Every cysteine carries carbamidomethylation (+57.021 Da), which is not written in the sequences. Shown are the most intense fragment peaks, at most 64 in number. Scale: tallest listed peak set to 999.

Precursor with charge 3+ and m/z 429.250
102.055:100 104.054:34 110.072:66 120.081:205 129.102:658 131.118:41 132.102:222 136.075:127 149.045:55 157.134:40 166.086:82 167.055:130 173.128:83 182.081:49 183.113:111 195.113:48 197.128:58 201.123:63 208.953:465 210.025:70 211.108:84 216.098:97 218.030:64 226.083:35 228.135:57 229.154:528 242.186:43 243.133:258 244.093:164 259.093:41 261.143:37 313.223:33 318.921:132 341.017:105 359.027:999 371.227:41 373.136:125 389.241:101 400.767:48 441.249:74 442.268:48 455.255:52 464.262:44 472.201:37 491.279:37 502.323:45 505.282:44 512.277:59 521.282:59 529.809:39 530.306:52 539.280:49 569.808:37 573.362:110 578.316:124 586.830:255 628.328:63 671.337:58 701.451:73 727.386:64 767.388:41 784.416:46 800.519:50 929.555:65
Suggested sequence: LNEQ(+0.98)VKAIKEL 98%
Modified residues: deamidation on Q4; Chemical formula: C57H100N14O19; Explained intensity: 29%; Protein: Ferritin heavy chain (FTH1, P02794); Position in protein: 139-149; Protein's organism: Homo sapiens; Measured neutral mass: 1284.728 Da; Order not fixed by the main ion series: none
Peak assignments:
102.055	immonium E
132.102	y1
211.108	b2-NH3
228.135	b2
243.133	y2-H2O
261.143	y2
313.223	internal KAI
371.227	y3-H2O
373.136	internal NEQ(+0.98)
389.241	y3
400.767	y7²⁺
442.268	internal AIKE
472.201	internal NEQ(+0.98)V
502.323	y4
529.809	y9²⁺
530.306	y9²⁺ 13C
573.362	y5
578.316	y10-NH3²⁺
586.830	y10²⁺
701.451	y6
767.388	b7-NH3
784.416	b7
800.519	y7
929.555	y8

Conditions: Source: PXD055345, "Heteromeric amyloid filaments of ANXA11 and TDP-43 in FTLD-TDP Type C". Material from Homo sapiens was analysed. Sample details: material: prefrontal cortex, sarkosyl-insoluble filament extract; clinical group: FTLD-TDP type C; extract: sarkosyl-insoluble, chymotrypsin digest; fraction: 1. Digested with chymotrypsin. Fragment spectra were generated by HCD and measured on Q Exactive Plus.